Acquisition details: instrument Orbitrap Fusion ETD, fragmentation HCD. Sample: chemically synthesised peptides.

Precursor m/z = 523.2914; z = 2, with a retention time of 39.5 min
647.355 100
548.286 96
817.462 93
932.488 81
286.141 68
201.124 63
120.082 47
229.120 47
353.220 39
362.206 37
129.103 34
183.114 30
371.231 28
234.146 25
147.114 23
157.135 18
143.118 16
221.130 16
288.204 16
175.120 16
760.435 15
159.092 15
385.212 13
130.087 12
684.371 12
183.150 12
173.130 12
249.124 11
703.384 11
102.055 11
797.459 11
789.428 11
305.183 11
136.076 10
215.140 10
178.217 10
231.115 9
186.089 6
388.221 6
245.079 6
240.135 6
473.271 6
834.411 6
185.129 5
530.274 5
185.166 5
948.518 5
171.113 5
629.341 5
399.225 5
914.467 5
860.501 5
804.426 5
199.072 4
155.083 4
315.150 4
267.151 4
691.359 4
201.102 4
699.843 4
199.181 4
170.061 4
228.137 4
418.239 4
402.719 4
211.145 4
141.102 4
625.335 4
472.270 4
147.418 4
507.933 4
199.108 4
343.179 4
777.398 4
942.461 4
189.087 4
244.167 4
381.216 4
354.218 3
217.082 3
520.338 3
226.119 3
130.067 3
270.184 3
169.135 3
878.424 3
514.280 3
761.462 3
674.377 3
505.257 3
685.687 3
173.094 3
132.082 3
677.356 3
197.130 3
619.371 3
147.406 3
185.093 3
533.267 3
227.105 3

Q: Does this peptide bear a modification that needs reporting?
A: Nope.

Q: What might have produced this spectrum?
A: LDGLVWGASK 99%

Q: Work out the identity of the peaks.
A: 129.103 y1-H2O+, 130.087 y1-NH3+, 143.118 int. GL-CO, 147.114 y1+, 159.092 Imm-W, 171.113 int. GL, 201.124 a2+, 229.120 b2+, 234.146 y2+, 270.184 int. GLV, 286.141 b3+, 305.183 y3+, 315.150 int. WGA, 343.179 int. VWG, 362.206 y4+, 371.231 a4+, 381.216 b4-H2O+, 385.212 int. DGLV, 399.225 b4+, 514.280 parent-H2O++, 530.274 y5-H2O+, 548.286 y5+, 629.341 y6-H2O+, 647.355 y6+, 684.371 b6+, 760.435 y7+, 817.462 y8+, 932.488 y9+

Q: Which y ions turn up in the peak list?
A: y1, y2, y3, y4, y5, y6, y7, y8 and y9.

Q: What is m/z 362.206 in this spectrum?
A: m/z 362.206 is assigned as y4+, that is, the last 4 residues (GASK), charge 1+.